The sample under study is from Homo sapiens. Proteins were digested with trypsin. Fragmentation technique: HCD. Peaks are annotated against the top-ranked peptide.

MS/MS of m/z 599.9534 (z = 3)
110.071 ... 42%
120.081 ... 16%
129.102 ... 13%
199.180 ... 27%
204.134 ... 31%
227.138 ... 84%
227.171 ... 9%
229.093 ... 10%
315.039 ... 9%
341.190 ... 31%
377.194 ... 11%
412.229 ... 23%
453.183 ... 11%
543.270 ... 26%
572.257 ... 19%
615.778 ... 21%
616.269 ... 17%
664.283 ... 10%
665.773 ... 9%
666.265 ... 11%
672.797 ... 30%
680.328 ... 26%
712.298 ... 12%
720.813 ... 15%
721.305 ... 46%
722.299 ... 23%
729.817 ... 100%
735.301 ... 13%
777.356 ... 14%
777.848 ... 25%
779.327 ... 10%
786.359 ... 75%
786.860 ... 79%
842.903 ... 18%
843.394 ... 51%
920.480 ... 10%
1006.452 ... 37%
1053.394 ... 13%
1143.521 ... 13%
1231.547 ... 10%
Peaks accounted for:
m/z 204.134: y2 +GK
m/z 341.190: y3 +H
m/z 412.229: y4 +A
m/z 543.270: y5 +M
m/z 680.328: y6 +H
m/z 843.394: y7 +Y
m/z 1006.452: y8 +Y
m/z 1143.521: y9 +H
m/z 572.257: y9(2+)
m/z 615.778: y10(2+) +S
m/z 672.797: y11(2+) +N
m/z 729.817: y12(2+) +N
m/z 786.359: y13(2+) +L
m/z 842.903: y14(2+) +L
m/z 227.138: b2 +(ac)-AL
m/z 129.102: y1-H2O
m/z 664.283: y11-NH3(2+)
m/z 721.305: y12-NH3(2+)
m/z 777.356: y13-H2O(2+)
m/z 777.848: y13-NH3(2+)
m/z 720.813: b12-NH3(2+)
m/z 229.093: int. NN
m/z 453.183: int. NNSH
m/z 110.071: Imm-H
m/z 786.860: y13(2+)+i
Potential peptides:
1. (ac)-ALLNNSHYYHMAHGK 0.99
Monoisotopic mass: 1796.8417 Da; Precursor error: -1.8 ppm; Cleavages seen: 13 of 14; Protein match: Dihydrolipoyl dehydrogenase, mitochondrial (DLD, P09622); Protein positions: 90-104; Protein's organism: Homo sapiens; Measured neutral mass: 1796.838 Da; Order not shown by the fragments: G14-K15